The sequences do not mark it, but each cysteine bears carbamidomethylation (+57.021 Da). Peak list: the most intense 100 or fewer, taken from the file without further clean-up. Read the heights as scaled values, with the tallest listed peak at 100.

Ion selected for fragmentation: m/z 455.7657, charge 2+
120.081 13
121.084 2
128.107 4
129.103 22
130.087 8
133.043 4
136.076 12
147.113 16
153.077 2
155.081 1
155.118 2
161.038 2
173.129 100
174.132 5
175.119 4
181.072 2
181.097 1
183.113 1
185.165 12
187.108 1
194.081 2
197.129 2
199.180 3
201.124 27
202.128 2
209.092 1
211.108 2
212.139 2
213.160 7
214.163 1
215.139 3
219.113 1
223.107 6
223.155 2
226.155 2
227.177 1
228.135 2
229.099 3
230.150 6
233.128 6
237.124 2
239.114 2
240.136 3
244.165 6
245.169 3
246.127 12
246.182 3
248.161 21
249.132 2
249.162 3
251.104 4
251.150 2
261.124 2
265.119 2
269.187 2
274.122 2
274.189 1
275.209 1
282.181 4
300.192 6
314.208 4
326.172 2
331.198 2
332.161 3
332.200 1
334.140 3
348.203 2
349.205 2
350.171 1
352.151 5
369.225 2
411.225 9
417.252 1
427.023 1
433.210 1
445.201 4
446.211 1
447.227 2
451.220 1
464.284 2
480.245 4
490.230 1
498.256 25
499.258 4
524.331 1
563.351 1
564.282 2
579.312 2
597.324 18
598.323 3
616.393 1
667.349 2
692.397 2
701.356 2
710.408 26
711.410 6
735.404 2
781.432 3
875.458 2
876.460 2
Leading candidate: SLLVSYTK
Certainty: 99%
Theoretical neutral mass: 909.5171 Da | Error: -0.3 ppm | Intensity explained: 73% | Bond coverage: 6 of 7 | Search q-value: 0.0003 | From protein: Vitamin D-binding protein (GC, P02774) | Organism: Homo sapiens | Precursor neutral mass: 909.517 Da | Order not shown by the fragments: S1-L2
Annotation: y(1) (147.113) | y(2) (248.161) | y(3) (411.225) | y(4) (498.256) | y(5) (597.324) | y(6) (710.408) | b(2) (201.124) | b(3) (314.208) | y(1)-H2O (129.103) | y(1)-NH3 (130.087) | y(2)-H2O (230.150) | y(4)-H2O (480.245) | y(5)-H2O (579.312) | y(6)-H2O (692.397) | b(2)-H2O (183.113) | a(2) (173.129) | int LV-CO (185.165) | int VS (187.108) | int LL-CO (199.180) | int LV (213.160) | int SY-CO (223.107) | int LL (227.177) | int YT-CO (237.124) | int SY (251.104) | int YT (265.119) | int LVS-H2O (282.181) | int LVS (300.192) | int VSY-H2O (332.161) | int SYT-H2O (334.140) | int VSY (350.171) | int SYT (352.151) | int VSYT (451.220) | Y immonium (136.076) | a(2)+i (174.132) | b(2)+i (202.128) | int LV+i (214.163) | y(2)+i (249.162) | y(4)+i (499.258) | y(5)+i (598.323) | y(6)+i (711.410)

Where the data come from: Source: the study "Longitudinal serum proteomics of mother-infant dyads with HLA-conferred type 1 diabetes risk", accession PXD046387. Derived from Homo sapiens. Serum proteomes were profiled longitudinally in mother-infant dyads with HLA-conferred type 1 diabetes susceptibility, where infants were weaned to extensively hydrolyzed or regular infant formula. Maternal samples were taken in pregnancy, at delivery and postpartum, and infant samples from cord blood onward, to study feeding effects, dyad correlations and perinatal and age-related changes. The sample: material: serum; clinical group: HLA-conferred type 1 diabetes risk. Digestion: trypsin. The instrument in this experiment was Q Exactive HF; ions were fragmented by HCD.